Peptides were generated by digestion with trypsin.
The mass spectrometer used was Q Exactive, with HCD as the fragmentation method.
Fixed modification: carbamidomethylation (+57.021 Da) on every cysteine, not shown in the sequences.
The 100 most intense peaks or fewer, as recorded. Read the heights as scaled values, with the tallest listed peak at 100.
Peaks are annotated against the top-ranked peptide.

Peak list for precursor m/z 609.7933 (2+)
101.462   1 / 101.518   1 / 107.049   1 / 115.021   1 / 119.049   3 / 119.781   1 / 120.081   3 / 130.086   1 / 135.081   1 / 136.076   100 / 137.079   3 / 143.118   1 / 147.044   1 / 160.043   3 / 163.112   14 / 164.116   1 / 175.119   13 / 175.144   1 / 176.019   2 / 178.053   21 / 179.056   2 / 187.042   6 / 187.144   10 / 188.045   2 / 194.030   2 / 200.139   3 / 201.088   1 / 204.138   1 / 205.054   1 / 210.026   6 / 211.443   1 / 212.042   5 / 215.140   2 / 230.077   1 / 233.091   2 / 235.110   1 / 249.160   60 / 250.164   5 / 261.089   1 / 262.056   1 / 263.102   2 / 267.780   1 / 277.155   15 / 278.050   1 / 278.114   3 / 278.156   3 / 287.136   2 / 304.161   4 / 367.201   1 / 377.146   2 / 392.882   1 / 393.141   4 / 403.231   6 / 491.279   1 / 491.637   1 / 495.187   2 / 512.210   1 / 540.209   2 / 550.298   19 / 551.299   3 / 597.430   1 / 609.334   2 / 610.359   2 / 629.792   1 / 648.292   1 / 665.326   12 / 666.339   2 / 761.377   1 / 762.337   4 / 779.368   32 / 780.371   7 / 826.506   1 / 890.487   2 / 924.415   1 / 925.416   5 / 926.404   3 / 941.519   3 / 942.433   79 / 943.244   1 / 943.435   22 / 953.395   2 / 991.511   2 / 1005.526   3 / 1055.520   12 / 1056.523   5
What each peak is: y1 at 175.119 | y2 at 304.161 | y3 at 403.231 | y4 at 550.298 | y5 at 665.326 | y6 at 779.368 | y7 at 942.433 | y8 at 1055.520 | b2 at 277.155 | y2-NH3 at 287.136 | y6-NH3 at 762.337 | y7-H2O at 924.415 | a2 at 249.160 | internal ND at 230.077 | internal DF-CO at 235.110 | internal DF at 263.102 | internal YN at 278.114 | internal NDF at 377.146 | internal YND at 393.141 | internal YNDF at 540.209 | imm. F at 120.081 | imm. Y at 136.076 | imm. Y+i at 137.079 | a2+i at 250.164 | b2+i at 278.156 | y4+i at 551.299 | y6+i at 780.371 | y7+i at 943.435 | y8+i at 1056.523
Match: YLYNDFVER
Reliability: near certain, 99%
Formula: C57H79N13O17
Monoisotopic mass: 1217.5717 Da
Precursor error: +0.3 ppm
Backbone bonds with an ion: 8 of 8